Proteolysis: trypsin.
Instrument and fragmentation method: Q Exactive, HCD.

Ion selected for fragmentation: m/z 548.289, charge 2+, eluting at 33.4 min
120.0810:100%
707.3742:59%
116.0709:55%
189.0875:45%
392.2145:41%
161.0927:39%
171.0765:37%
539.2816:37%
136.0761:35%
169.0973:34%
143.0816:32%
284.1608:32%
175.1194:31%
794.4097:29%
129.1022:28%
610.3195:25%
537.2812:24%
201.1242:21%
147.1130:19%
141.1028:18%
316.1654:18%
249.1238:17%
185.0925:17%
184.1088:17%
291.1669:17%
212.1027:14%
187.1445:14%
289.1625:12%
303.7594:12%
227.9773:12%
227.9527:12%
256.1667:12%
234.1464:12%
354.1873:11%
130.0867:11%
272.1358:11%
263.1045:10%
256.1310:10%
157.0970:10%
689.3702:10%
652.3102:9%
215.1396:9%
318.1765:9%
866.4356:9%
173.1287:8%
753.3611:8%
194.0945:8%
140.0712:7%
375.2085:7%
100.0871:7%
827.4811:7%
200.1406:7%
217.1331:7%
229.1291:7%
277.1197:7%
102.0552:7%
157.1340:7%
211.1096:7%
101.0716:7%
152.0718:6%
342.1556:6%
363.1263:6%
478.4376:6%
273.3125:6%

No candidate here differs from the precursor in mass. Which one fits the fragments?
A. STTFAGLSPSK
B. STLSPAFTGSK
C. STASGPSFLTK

B = STLSPAFTGSK.

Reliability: high, 99%
Matched peaks: 147.11 is y1; 234.15 is y2; 291.17 is y3; 392.21 is y4; 539.28 is y5; 610.32 is y6; 707.37 is y7; 354.19 is y7 2+; 794.41 is y8; 189.09 is b2; 129.10 is y1-H2O; 130.09 is y1-NH3; 171.08 is b2-H2O; 284.16 is b3-H2O; 161.09 is a2; 141.10 is internal-PA-CO; 157.10 is internal-SP-CO; 169.10 is internal-PA; 173.13 is internal-LS-CO; 185.09 is internal-SP; 187.14 is internal-TL-CO; 201.12 is internal-LS; 215.14 is internal-TL; 249.12 is internal-FT; 256.13 is internal-SPA; 316.17 is internal-PAF; 120.08 is Imm-F